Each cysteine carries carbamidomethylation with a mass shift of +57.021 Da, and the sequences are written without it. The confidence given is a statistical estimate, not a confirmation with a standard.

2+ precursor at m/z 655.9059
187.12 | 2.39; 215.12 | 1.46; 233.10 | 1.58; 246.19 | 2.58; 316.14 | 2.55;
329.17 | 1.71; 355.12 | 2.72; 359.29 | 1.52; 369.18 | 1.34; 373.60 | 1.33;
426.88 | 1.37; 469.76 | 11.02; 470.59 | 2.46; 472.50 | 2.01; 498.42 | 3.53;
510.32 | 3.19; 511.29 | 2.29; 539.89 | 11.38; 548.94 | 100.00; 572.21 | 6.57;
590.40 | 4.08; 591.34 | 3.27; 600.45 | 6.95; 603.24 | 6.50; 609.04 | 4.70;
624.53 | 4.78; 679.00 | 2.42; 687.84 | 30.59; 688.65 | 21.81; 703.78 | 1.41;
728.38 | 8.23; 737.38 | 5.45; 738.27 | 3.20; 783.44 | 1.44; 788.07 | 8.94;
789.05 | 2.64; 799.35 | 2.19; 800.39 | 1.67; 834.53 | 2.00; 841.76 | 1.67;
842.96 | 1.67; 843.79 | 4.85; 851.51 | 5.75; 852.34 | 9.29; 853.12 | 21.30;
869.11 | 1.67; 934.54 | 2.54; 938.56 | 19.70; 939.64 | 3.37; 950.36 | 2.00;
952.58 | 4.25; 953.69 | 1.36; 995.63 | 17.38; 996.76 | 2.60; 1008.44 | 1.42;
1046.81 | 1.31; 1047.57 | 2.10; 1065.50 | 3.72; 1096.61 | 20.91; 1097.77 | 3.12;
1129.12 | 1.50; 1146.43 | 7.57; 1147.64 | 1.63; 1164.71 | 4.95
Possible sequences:
  TITGPIQQLIVK (99%)
Chemical formula: C60H107N15O17; Error: +0.2 ppm; Explained intensity: 56%; Bonds covered: 8 of 11; From protein: Methyl-accepting chemotaxis protein McpC (mcpC, P54576); Residues: 299-310; Protein's organism: Bacillus subtilis
Assignments:
- y(2), 246.19
- y(3), 359.29
- y(5), 600.45
- y(6), 728.38
- y(8), 938.56
- y(8)++, 469.76
- y(9), 995.63
- y(9)++, 498.42
- y(10), 1096.61
- y(10)++, 548.94
- b(2), 215.12
- b(3), 316.14
- b(9), 952.58
- b(10), 1065.50
- b(11), 1164.71
- y(10)-H2O++, 539.89
- b(4)-H2O, 355.12
- b(9)-H2O, 934.54
- b(10)-H2O, 1047.57
- a(2), 187.12
- y(8) M+1, 939.64
- b(9) M+1, 953.69
- y(9) M+1, 996.76
- y(10) M+1, 1097.77

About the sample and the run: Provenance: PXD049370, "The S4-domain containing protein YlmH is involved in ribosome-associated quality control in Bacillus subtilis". Sample source (organism): Bacillus subtilis subsp. subtilis str. 168. Experimental condition: strain: 168; material: cells; medium: LB; extract: anti-FLAG affinity pull-down, in-gel tryptic digest. The peptides come from proteins digested with trypsin. Data were collected on Q Exactive Plus. The fragment scans are low resolution (about ±0.5 m/z).